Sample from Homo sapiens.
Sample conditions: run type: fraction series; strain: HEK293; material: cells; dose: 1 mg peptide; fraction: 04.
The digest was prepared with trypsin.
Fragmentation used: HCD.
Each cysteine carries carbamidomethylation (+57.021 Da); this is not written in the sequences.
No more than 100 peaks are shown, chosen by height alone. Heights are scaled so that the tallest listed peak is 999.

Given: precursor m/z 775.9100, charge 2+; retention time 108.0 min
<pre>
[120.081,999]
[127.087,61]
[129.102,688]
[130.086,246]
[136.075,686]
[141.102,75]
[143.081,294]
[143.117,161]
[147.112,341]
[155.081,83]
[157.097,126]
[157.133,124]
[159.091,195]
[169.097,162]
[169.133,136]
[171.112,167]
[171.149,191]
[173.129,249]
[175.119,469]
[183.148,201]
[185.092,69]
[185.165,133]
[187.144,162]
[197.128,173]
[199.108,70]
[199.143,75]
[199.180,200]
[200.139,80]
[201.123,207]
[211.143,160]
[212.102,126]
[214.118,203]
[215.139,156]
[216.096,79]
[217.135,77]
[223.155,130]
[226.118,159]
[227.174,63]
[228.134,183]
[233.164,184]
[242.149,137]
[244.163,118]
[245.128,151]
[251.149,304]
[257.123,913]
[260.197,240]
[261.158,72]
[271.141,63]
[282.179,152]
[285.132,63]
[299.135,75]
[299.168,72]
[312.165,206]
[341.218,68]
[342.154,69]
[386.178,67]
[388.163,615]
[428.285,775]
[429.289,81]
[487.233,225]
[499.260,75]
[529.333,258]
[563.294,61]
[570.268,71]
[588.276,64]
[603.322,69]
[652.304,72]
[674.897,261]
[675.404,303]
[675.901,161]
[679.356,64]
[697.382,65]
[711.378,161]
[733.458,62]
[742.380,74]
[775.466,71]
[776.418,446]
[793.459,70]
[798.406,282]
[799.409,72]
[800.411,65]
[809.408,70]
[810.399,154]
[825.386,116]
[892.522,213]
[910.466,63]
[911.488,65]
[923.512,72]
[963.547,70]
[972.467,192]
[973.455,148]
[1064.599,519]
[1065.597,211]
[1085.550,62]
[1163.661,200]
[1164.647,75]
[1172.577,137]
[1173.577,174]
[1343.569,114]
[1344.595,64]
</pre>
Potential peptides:
- (carb)-VNMVTASYITPALK [0.99]
Modified residues: carbamylation on the N-terminus
Molecular formula: C69H115N17O21S
Theoretical neutral mass: 1549.8174 Da
Error: -7.7 ppm
Explained intensity: 36%
Bonds covered: 9 of 13
Protein's organism: Homo sapiens
Neutral mass: 1549.805 Da
Peak labels: 147.112 -> y1; 260.197 -> y2; 428.285 -> y4; 529.333 -> y5; 963.547 -> y9; 1064.599 -> y10; 1163.661 -> y11; 143.081 -> b1; 257.123 -> b2; 388.163 -> b3; 487.233 -> b4; 588.276 -> b5; 129.102 -> y1-H2O; 130.086 -> y1-NH3; 570.268 -> b5-H2O; 282.179 -> int(PAL); 136.075 -> imm. Y; 429.289 -> y4 M+1; 1065.597 -> y10 M+1